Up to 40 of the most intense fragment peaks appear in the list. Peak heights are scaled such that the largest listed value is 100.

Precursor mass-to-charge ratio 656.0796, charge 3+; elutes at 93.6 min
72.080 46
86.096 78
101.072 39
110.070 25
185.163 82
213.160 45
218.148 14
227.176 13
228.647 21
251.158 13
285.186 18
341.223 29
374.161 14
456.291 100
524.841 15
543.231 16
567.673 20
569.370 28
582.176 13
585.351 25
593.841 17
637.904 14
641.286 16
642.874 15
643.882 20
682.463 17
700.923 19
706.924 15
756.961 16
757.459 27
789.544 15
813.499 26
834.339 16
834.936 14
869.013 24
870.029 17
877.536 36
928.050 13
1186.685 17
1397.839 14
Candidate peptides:
- LVQLLLHPSPSVLIPALR: probable, 90%
Elemental formula: C93H160N24O22; Calculated monoisotopic mass: 1965.2139 Da; Precursor error: +1.6 ppm; Explained intensity: 67%; Bond coverage: 7 of 17; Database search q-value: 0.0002; Protein: Importin subunit alpha (L484_007752, W9RID2); Protein positions: 289-306; Precursor neutral mass: 1965.217 Da
Peak identities: y4 (456.291); y4++ (228.647); y5 (569.370); y6 (682.463); y12++ (643.882); y14++ (756.961); y15++ (813.499); y16++ (877.536); b2 (213.160); b3 (341.223); b13 (1397.839); y16-NH3++ (869.013); a2 (185.163); int. LL (227.176); imm. V (72.080); imm. L/I (86.096); imm. Q (101.072); imm. H (110.070); y14++ isotope (757.459)

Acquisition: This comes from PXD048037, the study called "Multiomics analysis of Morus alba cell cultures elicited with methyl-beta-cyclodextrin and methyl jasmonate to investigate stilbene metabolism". The sample derives from Morus alba. Sample details: material: suspension culture cells; extract: total protein, phenol extraction, tryptic digest; time: 72 h. Protease: trypsin. Instrument used: 6550 iFunnel Q-TOF LC/MS. Fragmentation used: CID.